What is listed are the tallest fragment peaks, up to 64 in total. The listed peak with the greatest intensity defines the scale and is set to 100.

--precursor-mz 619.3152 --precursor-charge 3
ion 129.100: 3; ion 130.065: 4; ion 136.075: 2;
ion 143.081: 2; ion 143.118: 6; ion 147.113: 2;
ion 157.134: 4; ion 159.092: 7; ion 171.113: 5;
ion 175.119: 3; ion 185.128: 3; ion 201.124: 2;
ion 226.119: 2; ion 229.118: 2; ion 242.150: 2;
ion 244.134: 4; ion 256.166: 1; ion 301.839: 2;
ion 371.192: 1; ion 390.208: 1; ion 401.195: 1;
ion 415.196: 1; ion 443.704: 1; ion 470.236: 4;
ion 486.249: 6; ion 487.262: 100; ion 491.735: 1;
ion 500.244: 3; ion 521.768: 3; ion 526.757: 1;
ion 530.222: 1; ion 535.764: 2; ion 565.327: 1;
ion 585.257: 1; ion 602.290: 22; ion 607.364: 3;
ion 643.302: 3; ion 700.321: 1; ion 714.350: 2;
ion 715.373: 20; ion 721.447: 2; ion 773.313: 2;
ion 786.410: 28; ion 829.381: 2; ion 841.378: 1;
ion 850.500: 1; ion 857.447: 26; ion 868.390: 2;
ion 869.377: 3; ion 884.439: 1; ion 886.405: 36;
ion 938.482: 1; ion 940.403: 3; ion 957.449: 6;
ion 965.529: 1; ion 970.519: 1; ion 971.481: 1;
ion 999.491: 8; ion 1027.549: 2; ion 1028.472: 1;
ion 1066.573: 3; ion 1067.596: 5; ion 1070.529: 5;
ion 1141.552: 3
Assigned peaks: 487.262 is y(4), 886.405 is b(8), 786.410 is y(7), 857.447 is y(8), 602.290 is y(5), 715.373 is y(6), 999.491 is b(9), 159.092 is Imm-W, 143.118 is a(2), 1070.529 is b(10), 171.113 is b(2), 470.236 is y(4)-NH3, 244.134 is y(4)++, 157.134 is internal LA-CO, 643.302 is b(6), 1141.552 is b(11), 500.244 is b(9)++, 185.128 is internal LA, 869.377 is b(8)-NH3, 175.119 is y(1), 1027.549 is y(10), 226.119 is internal PQ, 201.124 is internal LD-CO, 829.381 is b(7), 229.118 is internal LD, 242.150 is internal GLA, 143.081 is internal AA, 535.764 is b(10)++, 868.390 is b(8)-H2O, 585.257 is y(5)-NH3, 256.166 is internal LAA, 970.519 is y(9), 526.757 is b(10)-H2O++, 443.704 is b(8)++, 390.208 is y(3), 371.192 is internal AALD, 415.196 is b(7)++, 491.735 is b(9)-NH3++
Assignment: IGDKNDWGLAALDPQSR (high, 99%)
Molecular formula: C80H126N24O27; Share of listed intensity explained: 84%; Cleavages seen: 11 of 16; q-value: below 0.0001; Measured neutral mass: 1854.924 Da; Residues the ladder does not order: I1-G2, D3-D6, Q15-S16

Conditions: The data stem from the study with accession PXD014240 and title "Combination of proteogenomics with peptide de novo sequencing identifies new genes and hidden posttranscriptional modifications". The sample comes from Sordaria macrospora. Recorded for this sample: strain: R19027 (wild type); genotype: wild type; genome: PRJNA391581; material: mycelium; time: 7 days; medium: BMM liquid medium; method: trypsin digestion, pH 8. The proteins underwent trypsin digestion.